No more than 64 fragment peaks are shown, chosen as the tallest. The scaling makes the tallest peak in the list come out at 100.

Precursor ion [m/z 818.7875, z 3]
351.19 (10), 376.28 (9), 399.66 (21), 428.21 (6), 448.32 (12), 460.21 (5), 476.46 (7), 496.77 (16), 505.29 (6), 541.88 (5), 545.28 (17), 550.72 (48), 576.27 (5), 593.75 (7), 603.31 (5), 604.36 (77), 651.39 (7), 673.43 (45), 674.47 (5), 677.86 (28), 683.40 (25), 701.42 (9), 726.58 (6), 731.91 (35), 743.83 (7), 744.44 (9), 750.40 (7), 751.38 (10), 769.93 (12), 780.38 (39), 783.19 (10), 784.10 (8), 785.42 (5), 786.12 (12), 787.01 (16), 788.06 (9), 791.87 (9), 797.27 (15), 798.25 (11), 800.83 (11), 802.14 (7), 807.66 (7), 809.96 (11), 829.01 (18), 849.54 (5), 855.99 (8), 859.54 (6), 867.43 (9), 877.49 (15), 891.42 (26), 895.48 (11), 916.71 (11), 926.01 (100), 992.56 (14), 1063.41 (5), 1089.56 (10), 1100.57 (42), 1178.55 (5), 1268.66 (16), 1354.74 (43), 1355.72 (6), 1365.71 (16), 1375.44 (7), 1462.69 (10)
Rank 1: (tmt)-VFQPPPPPPPAPSGDAPAEK(tmt) (0.99)
Intensity explained: 74%
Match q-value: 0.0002
Taxon: Homo sapiens
Observed mass: 2453.341 Da
Residues the ladder does not order: P10-A11, P17-A18
Fragment matches:
ion	m/z
b(4)++	351.19
y(1)	376.28
a(2)	448.32
b(2)	476.46
b(7)++	496.77
y(2)	505.29
b(8)++	545.28
y(9)++	550.72
b(3)	604.36
y(4)	673.43
b(11)++	677.86
y(12)++ or b(4)-H2O	683.40
b(4)	701.42
b(12)++	726.58
y(13)++	731.91
y(5)	744.44
b(13)++	769.93
y(14)++	780.38
y(15)++	829.01
b(15)++	855.99
y(6)	859.54
y(16)++ or b(6)-H2O	877.49
b(16)++	891.42
b(6)	895.48
y(17)++	926.01
b(7)	992.56
y(19)++	1063.41
b(8)	1089.56
y(9)	1100.57
y(11)	1268.66
b(11)	1354.74
b(11) isotope	1355.72
y(12)	1365.71
y(13)	1462.69

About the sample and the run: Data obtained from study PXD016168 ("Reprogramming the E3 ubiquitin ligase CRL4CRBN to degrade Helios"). The sample was sourced from Homo sapiens. The protease here was trypsin. Instrument: Orbitrap Fusion Lumos, CID. Fragment tolerance: 0.5 m/z.